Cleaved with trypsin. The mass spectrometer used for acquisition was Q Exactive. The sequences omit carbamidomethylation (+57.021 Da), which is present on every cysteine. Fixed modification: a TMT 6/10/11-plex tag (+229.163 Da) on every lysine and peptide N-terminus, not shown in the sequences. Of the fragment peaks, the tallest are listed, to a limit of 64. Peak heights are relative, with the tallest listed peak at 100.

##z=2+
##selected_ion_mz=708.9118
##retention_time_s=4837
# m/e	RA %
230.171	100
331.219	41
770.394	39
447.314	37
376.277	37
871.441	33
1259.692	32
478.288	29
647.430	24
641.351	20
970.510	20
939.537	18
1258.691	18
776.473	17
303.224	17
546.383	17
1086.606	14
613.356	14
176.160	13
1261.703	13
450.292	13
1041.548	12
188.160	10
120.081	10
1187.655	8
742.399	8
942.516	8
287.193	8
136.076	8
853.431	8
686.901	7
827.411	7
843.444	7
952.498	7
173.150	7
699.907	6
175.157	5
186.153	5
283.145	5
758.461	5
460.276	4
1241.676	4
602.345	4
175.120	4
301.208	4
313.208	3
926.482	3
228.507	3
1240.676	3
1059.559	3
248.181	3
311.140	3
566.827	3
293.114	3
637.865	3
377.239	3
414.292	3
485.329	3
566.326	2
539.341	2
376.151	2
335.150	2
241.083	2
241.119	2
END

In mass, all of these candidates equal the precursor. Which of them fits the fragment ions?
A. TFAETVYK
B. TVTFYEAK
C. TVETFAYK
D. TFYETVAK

(D)

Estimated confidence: 99%
Peak labels: Imm-F 120.08, Imm-Y 136.08, whole tag 230.17, int(FY-CO) 283.15, int(YE) 293.11, a1 303.22, int(FY) 311.14, b1 331.22, y1 376.28, y2 447.31, a2 450.29, b2-H2O 460.28, b2 478.29, y3 546.38, a3 613.36, b3 641.35, y4 647.43, p-H2O++ 699.91, a4 742.40, y5-H2O 758.46, b4 770.39, y5 776.47, a5 843.44, b5-H2O 853.43, b5 871.44, y6 939.54, a6 942.52, b6-H2O 952.50, b6 970.51, b7 1041.55, y7 1086.61